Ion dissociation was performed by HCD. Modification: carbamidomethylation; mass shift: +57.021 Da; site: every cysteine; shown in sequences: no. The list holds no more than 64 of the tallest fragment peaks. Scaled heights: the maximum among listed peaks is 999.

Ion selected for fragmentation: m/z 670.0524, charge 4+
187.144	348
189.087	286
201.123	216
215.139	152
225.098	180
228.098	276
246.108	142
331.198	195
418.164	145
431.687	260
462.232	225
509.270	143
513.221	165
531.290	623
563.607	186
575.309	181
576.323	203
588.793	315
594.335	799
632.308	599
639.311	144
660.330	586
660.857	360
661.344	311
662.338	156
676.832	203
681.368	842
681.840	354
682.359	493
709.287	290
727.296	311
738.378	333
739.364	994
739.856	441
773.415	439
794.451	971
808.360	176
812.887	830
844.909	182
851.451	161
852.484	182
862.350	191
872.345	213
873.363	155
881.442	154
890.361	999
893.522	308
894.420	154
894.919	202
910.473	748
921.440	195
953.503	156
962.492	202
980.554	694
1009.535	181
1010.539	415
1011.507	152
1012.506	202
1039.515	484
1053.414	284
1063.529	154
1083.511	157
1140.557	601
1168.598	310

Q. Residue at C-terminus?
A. Arginine, R.

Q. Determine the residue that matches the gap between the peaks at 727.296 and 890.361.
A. It works out to 163.065, which fits tyrosine (Y) (residue mass 163.063).

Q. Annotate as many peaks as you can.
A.
m/z 531.290: y(5)
m/z 660.330: y(6)
m/z 773.415: y(7)
m/z 910.473: y(8)
m/z 1039.515: y(9)
m/z 588.793: y(10) 2+
m/z 632.308: y(11) 2+
m/z 681.840: y(12) 2+
m/z 812.887: y(14) 2+
m/z 894.420: y(15) 2+
m/z 189.087: b(2)
m/z 246.108: b(3)
m/z 727.296: b(7)
m/z 890.361: b(8)
m/z 228.098: b(3)-H2O
m/z 709.287: b(7)-H2O
m/z 872.345: b(8)-H2O
m/z 225.098: internal SH
m/z 894.919: y(15) 2+ M+1

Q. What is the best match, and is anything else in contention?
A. TSGEHTNYYFDVSHEHLEGALDR
Estimated confidence: 0.99
Other contenders: none in contention

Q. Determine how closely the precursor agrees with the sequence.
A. A theoretical m/z of 670.0533 puts the error at -1.3 ppm.

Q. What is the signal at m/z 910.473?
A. The ion y(8) gives the peak at m/z 910.473; it corresponds to the last 8 residues (HLEGALDR), charge 1+.

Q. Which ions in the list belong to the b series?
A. b2, b3, b7 and b8.

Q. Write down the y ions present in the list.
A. y5, y6, y7, y8, y9, y10, y11, y12, y14 and y15.